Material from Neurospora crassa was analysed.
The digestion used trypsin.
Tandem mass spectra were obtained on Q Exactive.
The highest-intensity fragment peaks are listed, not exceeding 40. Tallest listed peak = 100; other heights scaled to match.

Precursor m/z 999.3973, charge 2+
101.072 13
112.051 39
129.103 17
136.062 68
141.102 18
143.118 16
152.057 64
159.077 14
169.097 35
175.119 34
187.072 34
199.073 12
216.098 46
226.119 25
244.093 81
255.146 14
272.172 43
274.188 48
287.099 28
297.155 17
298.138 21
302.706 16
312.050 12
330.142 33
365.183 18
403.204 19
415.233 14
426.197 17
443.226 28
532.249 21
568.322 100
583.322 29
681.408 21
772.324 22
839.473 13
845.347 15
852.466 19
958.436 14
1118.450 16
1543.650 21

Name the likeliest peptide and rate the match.
* DAGIPAEQC(cam)IS(ph)EDEGNGR (99%)

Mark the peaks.
  101.072 imm. Q
  159.077 a2
  175.119 y1
  187.072 b2
  216.098 a3
  244.093 b3
  298.138 int(PAE)
  403.204 y4
  426.197 int(PAEQ)
  532.249 y5
  772.324 y14-H3PO4^2
  845.347 y8-H3PO4
  958.436 y9-H3PO4
  1118.450 y10-H3PO4
  1543.650 y14-H3PO4